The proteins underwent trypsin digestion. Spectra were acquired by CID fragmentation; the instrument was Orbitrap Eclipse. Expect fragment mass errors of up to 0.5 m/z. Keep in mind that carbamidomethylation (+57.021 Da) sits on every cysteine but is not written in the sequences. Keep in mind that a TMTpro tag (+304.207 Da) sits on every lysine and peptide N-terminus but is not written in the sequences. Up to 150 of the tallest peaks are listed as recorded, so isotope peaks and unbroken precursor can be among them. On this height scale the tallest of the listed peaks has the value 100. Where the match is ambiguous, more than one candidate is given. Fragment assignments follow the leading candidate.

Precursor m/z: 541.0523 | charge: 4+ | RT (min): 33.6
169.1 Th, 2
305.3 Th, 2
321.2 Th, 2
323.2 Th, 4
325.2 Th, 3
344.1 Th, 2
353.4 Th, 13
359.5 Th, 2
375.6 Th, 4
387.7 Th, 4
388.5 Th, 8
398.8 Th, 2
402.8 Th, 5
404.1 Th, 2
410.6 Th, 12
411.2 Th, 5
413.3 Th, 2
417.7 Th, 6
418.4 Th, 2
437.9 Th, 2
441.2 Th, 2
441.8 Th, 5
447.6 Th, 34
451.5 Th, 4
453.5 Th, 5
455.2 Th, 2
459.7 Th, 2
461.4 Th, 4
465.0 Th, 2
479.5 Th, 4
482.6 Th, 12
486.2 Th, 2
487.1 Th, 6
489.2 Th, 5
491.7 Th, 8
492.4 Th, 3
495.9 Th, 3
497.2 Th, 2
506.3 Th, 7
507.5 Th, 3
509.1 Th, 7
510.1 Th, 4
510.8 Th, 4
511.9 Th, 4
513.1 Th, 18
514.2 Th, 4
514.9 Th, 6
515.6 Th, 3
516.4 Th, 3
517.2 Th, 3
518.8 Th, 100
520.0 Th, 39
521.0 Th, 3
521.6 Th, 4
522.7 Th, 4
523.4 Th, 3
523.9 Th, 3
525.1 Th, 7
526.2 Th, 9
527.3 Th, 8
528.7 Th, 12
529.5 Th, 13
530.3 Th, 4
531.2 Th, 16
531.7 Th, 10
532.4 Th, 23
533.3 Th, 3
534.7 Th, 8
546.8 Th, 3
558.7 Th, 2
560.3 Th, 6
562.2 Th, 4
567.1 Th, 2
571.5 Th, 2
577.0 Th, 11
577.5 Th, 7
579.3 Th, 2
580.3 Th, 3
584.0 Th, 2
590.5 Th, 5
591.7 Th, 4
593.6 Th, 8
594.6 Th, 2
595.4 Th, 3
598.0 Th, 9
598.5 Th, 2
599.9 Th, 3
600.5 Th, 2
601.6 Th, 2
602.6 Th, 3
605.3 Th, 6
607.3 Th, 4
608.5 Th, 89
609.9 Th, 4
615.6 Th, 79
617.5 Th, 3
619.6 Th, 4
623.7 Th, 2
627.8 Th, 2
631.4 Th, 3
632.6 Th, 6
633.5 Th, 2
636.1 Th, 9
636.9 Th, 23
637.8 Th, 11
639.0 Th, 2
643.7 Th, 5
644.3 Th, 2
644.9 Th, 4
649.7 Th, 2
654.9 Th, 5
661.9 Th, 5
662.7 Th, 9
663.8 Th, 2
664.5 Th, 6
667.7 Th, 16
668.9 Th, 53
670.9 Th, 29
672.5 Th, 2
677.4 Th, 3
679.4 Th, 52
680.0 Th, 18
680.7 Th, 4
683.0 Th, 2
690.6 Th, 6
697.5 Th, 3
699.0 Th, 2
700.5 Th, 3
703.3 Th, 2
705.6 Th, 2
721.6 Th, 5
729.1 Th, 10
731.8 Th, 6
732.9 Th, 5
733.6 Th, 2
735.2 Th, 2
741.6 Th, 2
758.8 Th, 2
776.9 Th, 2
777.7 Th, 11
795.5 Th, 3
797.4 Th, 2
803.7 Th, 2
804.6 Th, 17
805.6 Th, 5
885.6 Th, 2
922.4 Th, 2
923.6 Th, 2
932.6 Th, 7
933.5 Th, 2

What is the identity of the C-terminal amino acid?
The residue is lysine (K).

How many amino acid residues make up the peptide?
13 residues.

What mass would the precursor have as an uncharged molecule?
The m/z less the proton mass (1.00728), all multiplied by 4, is 2160.180 Da.

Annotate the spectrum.
518.8,y10+++
608.5,b3
615.6,y7++
679.4,y8++
804.6,b5
353.4,b4++
482.6,y5++
410.6,y7+++
777.7,y10++ or b11++
729.1,y9++
932.6,b6
805.6,b5 M+1
933.5,b6 M+1

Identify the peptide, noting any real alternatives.
SSEPVQHEENIRK [almost certain, 99%]

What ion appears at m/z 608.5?
Peak at m/z 608.5, assigned b3: the first 3 residues (SSE), charge 1+.